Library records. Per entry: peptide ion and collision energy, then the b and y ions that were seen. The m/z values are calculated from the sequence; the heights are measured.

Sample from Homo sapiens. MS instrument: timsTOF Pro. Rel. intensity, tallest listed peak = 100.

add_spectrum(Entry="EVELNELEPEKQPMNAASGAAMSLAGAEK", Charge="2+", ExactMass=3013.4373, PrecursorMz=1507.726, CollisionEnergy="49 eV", data=[(347.193, 91, "y(3)"), (404.214, 100, "y(4)"), (475.251, 58, "y(5)"), (714.330, 42, "b(6)"), (806.408, 44, "y(8)"), (877.445, 18, "y(9)"), (1182.552, 62, "b(10)")])

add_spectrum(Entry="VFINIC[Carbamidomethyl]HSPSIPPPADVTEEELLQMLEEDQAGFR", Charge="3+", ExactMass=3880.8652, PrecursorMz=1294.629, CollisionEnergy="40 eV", data=[(379.209, 100, "y(3)"), (450.246, 36, "y(4)"), (578.305, 51, "y(5)"), (634.826, 47, "b(11) 2+"), (693.331, 53, "y(6)"), (822.374, 99, "y(7)"), (951.417, 31, "y(8)"), (1038.017, 34, "b(19) 2+"), (1064.501, 38, "y(9)"), (1102.538, 44, "b(20) 2+"), (1155.562, 30, "b(10)"), (1167.060, 31, "b(21) 2+"), (1195.541, 82, "y(10)"), (1223.602, 31, "b(22) 2+"), (1268.646, 57, "b(11)"), (1280.144, 27, "b(23) 2+"), (1307.621, 31, "y(23) 2+"), (1323.600, 34, "y(11)"), (1344.173, 57, "b(24) 2+"), (1365.698, 43, "b(12)"), (1409.693, 40, "b(25) 2+"), (1436.684, 13, "y(12)"), (1456.205, 66, "y(26) 2+"), (1466.235, 53, "b(26) 2+"), (1530.756, 16, "b(27) 2+"), (1595.278, 44, "b(28) 2+")])

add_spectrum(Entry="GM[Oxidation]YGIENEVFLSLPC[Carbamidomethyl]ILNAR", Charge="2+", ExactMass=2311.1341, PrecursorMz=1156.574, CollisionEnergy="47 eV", data=[(246.156, 50, "y(2)"), (360.199, 37, "y(3)"), (425.149, 18, "b(4)"), (473.283, 7, "y(4)"), (538.233, 26, "b(5)"), (586.367, 29, "y(5)"), (667.276, 45, "b(6)"), (746.398, 39, "y(6)"), (781.319, 28, "b(7)"), (843.451, 100, "y(7)"), (910.361, 38, "b(8)"), (956.535, 32, "y(8)"), (1009.430, 18, "b(9)"), (1043.567, 28, "y(9)"), (1156.498, 43, "b(10)"), (1156.651, 15, "y(10)"), (1269.582, 26, "b(11)"), (1303.719, 8, "y(11)"), (1402.787, 21, "y(12)"), (1531.830, 7, "y(13)")])

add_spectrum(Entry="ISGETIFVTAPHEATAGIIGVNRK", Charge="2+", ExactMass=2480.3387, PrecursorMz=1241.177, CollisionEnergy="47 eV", data=[(303.214, 58, "y(2)"), (387.187, 46, "b(4)"), (488.235, 56, "b(5)"), (573.347, 100, "y(5)"), (686.431, 34, "y(6)"), (847.456, 12, "b(8)"), (948.504, 13, "b(9)"), (1019.541, 25, "b(10)"), (1228.701, 51, "y(12)"), (1382.695, 71, "b(13)"), (1453.732, 14, "b(14)"), (1462.812, 12, "y(14)")])

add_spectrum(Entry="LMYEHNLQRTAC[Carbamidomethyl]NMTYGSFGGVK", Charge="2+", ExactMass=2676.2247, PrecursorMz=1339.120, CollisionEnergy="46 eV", data=[(246.181, 100, "y(2)"), (360.224, 24, "y(4)"), (408.195, 16, "b(3)"), (507.293, 57, "y(5)"), (901.424, 55, "b(7)"), (915.457, 52, "y(9)"), (1046.498, 54, "y(10)"), (1631.742, 46, "b(13)")])